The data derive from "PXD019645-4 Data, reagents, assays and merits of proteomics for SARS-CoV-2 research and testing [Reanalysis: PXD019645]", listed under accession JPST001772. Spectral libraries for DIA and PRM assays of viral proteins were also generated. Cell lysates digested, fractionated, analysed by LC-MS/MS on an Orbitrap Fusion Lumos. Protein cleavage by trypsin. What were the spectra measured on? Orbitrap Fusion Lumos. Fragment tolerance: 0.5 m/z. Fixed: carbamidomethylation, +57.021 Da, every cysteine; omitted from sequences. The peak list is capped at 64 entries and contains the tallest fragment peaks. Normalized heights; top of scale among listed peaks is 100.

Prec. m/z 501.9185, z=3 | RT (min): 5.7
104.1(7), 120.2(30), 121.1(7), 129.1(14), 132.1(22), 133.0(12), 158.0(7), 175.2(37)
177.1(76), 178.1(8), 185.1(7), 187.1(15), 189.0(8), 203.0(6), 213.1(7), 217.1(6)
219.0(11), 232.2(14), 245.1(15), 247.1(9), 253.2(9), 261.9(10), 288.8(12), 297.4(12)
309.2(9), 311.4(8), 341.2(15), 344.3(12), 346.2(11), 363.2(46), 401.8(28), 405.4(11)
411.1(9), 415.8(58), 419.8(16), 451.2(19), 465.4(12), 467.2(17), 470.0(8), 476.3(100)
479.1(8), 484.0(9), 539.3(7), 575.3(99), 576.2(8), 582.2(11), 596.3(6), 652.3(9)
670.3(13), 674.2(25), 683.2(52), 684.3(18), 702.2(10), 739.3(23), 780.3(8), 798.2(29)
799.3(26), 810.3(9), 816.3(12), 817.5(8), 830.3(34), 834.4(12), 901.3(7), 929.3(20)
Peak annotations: 175.2 = y1 +R; 261.9 = y2 +S; 363.2 = y3 +T; 476.3 = y4 +L; 575.3 = y5 +V; 674.2 = y6 +V; 834.4 = y7 +C; 539.3 = b5; 670.3 = b6 +M; 830.3 = b7 +C; 415.8 = b7^2+; 929.3 = b8 +V; 465.4 = b8^2+; 245.1 = y2-NH3; 346.2 = y3-NH3; 652.3 = b6-H2O; 104.1 = immonium M; 576.2 = y5 isotope
Shortlist:
#1 KGHDTMCVVLTSR, probability 0.99
Elemental formula: C61H106N20O20S2 | Bond coverage: 8 of 12 | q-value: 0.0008 | Order not fixed by the main ion series: K1-T5